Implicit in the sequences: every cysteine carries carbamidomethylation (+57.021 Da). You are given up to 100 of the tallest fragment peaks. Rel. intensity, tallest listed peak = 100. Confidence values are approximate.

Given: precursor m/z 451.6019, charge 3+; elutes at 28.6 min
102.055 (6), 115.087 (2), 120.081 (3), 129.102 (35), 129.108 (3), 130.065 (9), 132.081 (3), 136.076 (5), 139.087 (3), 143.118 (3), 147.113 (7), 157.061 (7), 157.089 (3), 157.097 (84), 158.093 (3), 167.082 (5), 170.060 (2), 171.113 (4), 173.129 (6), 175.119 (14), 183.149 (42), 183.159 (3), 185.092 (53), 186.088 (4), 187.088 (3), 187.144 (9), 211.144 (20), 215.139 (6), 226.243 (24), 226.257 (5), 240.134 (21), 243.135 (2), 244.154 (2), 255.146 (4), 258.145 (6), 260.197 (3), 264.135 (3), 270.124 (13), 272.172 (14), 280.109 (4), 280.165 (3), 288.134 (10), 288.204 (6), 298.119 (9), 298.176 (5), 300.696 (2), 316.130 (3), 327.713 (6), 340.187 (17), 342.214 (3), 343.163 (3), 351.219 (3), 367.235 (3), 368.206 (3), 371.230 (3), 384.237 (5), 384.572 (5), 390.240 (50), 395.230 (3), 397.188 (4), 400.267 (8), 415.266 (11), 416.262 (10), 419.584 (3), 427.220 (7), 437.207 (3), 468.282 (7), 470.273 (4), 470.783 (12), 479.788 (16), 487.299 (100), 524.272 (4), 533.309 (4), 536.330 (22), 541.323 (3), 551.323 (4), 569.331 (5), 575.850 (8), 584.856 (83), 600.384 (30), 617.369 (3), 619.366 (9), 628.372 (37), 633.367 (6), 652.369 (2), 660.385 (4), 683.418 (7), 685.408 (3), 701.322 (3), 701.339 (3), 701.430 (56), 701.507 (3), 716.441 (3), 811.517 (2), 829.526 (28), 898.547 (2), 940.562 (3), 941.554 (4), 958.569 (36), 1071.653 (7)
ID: PSPIEKTISKPR
ID confidence: almost certain, 99%
Mods: none | Chemical formula: C60H105N17O18 | Error: +1.1 ppm | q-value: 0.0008 | Cleavage: one end was not made by the enzyme
Peak annotations: {"y4": 487.30, "a2": 157.10, "y10^2+": 584.86, "y6": 701.43, "b2": 185.09, "y10^3+": 390.24, "internal-PI-CO": 183.15, "y11^2+": 628.37, "y8": 958.57, "y5": 600.38, "y7": 829.53, "y9^2+": 536.33, "internal-EK-H2O": 240.13, "internal-PI": 211.14, "internal-PIE": 340.19, "y8^2+": 479.79, "y1": 175.12, "y2": 272.17, "y8-H2O^2+": 470.78, "y7^2+": 415.27, "y11-H2O^2+": 619.37, "internal-TI-CO": 187.14, "y10-H2O^2+": 575.85, "y3": 400.27, "internal-SPIE": 427.22, "y9": 1071.65, "y6-H2O": 683.42, "internal-PIEK": 468.28, "immonium E": 102.06, "internal-TI": 215.14, "internal-EK": 258.15, "internal-SPI": 298.18, "b2-H2O": 167.08, "internal-PIEKT": 569.33, "y4-NH3": 470.27, "b5": 524.27, "y2-NH3": 255.15, "y1-NH3": 158.09, "b4": 395.23, "y6-H2O^2+": 342.21, "internal-SPI-H2O": 280.17, "b3-H2O": 264.14, "y8-H2O": 940.56, "b7-H2O^2+": 368.21, "a4": 367.24, "y6^2+": 351.22, "internal-IEK": 371.23, "y4^2+": 244.15, "y5^2+": 300.70, "internal-IE": 243.14, "b6": 652.37, "y7-H2O": 811.52}

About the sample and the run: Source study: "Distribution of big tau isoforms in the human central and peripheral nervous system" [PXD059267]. The sample derives from Homo sapiens. The study maps the distribution of big tau, a longer tau isoform containing exon 4a-long of MAPT, across human central and peripheral nervous tissues by mass spectrometry. These runs analyse tryptic digests of human spinal cord, sciatic nerve and brain tissue to confirm the big tau sequence. The protease here was trypsin. MS/MS on Orbitrap Exploris 480, fragmentation by HCD.